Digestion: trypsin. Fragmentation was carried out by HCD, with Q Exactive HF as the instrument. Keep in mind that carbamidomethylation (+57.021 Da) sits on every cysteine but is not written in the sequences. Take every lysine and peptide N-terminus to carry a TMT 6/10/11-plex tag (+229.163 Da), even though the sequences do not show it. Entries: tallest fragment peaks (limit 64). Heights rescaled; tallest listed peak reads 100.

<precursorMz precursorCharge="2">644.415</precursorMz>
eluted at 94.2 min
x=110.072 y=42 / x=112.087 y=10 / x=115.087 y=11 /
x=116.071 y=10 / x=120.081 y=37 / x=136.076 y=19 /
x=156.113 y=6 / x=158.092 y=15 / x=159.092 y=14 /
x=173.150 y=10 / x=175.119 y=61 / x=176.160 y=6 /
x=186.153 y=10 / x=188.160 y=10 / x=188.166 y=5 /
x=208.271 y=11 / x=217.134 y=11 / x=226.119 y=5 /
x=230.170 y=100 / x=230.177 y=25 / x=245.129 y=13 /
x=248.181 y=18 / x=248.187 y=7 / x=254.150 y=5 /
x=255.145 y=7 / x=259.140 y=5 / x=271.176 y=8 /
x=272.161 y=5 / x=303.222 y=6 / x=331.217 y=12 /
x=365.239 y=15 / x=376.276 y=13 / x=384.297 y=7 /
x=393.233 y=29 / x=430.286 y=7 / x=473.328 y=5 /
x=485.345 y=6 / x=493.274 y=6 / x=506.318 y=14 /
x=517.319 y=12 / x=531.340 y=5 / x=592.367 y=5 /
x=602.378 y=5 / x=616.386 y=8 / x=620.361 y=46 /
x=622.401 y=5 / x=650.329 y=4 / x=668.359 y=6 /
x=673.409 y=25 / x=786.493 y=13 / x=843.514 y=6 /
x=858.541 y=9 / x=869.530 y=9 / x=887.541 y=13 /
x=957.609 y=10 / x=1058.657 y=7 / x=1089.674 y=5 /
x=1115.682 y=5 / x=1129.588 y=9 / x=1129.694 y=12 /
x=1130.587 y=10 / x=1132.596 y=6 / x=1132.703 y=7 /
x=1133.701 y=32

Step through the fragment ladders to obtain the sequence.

With m/z 644.415 and charge 2+, the precursor has a neutral mass of 1286.815 Da.

From the C-terminus, the y series, with water plus one proton (19.018) as its origin:
y1 175.119: +156.101 = R
y ion 858.541: +683.422 = a gap, left open
y ion 957.609: +99.068 = V
Spacing between the final y ion and MH+: 330.21 = T with the terminal +229.16

b-ion series, N-terminus onward, starting at 1.007 (a proton):
b1 331.217: +330.210 = T with the terminal +229.16
b2 430.286: +99.069 = V
b3 517.319: +87.033 = S
b4 616.386: +99.067 = V
b5 673.409: +57.023 = G
b6 786.493: +113.084 = L/I
b7 887.541: +101.048 = T
Final b -> MH+ less water: 382.27 = a gap, left open

Given the precursor mass, the b ion at 887.541 and the y ion at 175.119 break bonds that are 226.17 apart: a mass that would fit L/I + L/I

Together the steps give TVSVGLT[226.17]R, with each open stretch written as its mass. L stands for leucine or isoleucine, which have the same mass.

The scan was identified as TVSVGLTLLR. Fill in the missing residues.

- LL: calculated 226.168, observed 226.17
Calculated mass 1286.812 Da; observed 1286.815 Da.

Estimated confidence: confident
Matched peaks:
intact tag: 230.170
y1: 175.119
b5: 673.409
y1-NH3: 158.092
b6: 786.493
b7: 887.541
b1: 331.217
b3: 517.319
immonium R-NH3: 112.087
y9: 957.609
y8: 858.541
b7-H2O: 869.530
b4: 616.386
y2-NH3: 271.176
b2: 430.286
a1: 303.222
internal GLT-H2O: 254.150
internal GLT: 272.161